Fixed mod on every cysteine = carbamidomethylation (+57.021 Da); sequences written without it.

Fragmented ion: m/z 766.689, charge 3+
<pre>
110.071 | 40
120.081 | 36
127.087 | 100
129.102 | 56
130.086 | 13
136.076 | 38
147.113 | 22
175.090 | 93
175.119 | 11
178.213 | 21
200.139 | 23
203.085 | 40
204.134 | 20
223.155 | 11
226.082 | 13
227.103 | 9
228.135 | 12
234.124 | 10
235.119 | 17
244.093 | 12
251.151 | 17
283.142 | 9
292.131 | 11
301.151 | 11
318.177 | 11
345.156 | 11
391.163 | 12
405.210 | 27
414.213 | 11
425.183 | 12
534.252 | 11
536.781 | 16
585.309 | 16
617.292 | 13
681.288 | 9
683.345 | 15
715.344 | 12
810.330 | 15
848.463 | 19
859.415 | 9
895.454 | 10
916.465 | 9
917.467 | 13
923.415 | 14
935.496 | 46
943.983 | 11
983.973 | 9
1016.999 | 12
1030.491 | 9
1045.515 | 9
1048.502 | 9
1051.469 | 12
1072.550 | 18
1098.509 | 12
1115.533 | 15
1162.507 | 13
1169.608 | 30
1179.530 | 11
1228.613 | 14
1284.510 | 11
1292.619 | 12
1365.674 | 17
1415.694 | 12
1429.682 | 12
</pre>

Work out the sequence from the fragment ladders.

Since the precursor at m/z 766.689 has charge 3+, its neutral mass is 2297.045 Da.

The y-ion series, read from the C-terminus, with a start of 19.018 (water plus a proton):
y1 147.113: +128.095 = K
y2 204.134: +57.021 = G
y3 318.177: +114.043 = N
y4 405.210: +87.033 = S
y5 534.252: +129.042 = E
y6 681.288: +147.036 = M(+15.99)
y7 810.330: +129.042 = E
y8 923.415: +113.085 = L/I
y9 1051.469: +128.054 = Q
y10 1179.530: +128.061 = Q
y11 1292.619: +113.089 = L/I
y12 1429.682: +137.063 = H
Whole peptide (MH+) minus the last y ion: 868.37 = a gap, not read here

These singly charged ions give only part of the sequence: [gap 868.37]HLQQLEM(ox)ESNGK. L stands for leucine or isoleucine, which have the same mass.

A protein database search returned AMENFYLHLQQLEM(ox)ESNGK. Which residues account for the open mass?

Gap 868.37 -> AMENFYL (868.379)
Peptide mass: 2297.046 Da (calculated).

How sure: very strong, 99%
Fragment assignments:
mz,ion
175.090,a_2
129.102,y_1-H2O
110.071,imm. H
203.085,b_2
136.076,imm. Y
120.081,imm. F
405.210,y_4
147.113,y_1
204.134,y_2
1365.674,y_12-CH4SO
251.151,internal-LH
810.330,y_7
683.345,y_12-CH4SO(2+)
1115.533,y_10-CH4SO
1228.613,y_11-CH4SO
923.415,y_8
1162.507,y_10-NH3
226.082,internal-EN-H2O
617.292,y_6-CH4SO
130.086,y_1-NH3
244.093,internal-EN
425.183,internal-NFY
1429.682,y_12
1051.469,y_9
1292.619,y_11
715.344,y_12(2+)
391.163,internal-ENF
318.177,y_3
1179.530,y_10
534.252,y_5
414.213,internal-YLH
301.151,y_3-NH3
223.155,internal-LH-CO
983.973,y_16(2+)
859.415,y_8-CH4SO
681.288,y_6
1048.502,y_17(2+)